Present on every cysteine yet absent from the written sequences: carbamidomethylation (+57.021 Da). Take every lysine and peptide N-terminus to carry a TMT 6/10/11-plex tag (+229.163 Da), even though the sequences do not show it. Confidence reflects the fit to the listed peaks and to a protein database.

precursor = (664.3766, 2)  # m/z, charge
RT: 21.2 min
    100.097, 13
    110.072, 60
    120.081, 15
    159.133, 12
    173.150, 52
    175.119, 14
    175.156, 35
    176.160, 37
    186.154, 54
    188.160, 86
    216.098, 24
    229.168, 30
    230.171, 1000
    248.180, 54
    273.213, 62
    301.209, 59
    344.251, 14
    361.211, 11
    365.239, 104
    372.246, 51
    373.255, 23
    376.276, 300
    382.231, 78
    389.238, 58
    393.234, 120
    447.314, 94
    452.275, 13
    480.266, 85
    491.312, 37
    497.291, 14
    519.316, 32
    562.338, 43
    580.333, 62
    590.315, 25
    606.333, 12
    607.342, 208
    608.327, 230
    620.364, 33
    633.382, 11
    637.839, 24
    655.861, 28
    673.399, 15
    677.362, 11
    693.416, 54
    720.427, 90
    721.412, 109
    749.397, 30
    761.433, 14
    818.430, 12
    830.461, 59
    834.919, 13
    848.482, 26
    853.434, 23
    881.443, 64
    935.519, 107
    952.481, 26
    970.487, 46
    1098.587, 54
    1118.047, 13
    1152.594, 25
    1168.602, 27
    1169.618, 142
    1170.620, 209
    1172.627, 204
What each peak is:
- 376.276: y1+
- 447.314: y2+
- 607.342: y3+
- 720.427: y4+
- 848.482: y5+
- 935.519: y6+
- 393.234: b1+
- 480.266: b2+
- 608.327: b3+
- 721.412: b4+
- 881.443: b5+
- 952.481: b6+
- 590.315: b3-H2O+
- 365.239: a1+
- 452.275: a2+
- 580.333: a3+
- 693.416: a4+
- 655.861: prec-NH3++
- 230.171: intact tag
Proposed peptide: YSQICAK [99%]
Mods: only the fixed ones; Theoretical neutral mass: 1326.7372 Da; Error: +1.1 ppm; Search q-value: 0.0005

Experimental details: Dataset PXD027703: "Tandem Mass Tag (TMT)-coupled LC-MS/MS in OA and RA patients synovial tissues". Sampled organism(s): Homo sapiens. Quantitative proteomics comparing synovial tissue from rheumatoid arthritis and osteoarthritis patients undergoing joint replacement. Patient samples were pooled into three groups per disease, TMT-labelled, combined into one multiplex and fractionated by high pH reversed phase; each run is one fraction of the mixed sample. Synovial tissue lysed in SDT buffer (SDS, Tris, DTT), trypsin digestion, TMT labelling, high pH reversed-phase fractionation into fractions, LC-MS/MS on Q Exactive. Experimental condition: run type: fraction series; material: synovial tissue; mixed groups: rheumatoid arthritis pools and osteoarthritis pools; extract: high pH reversed-phase peptide fraction. Digest: trypsin. Instrument: Q Exactive (fragmentation by HCD).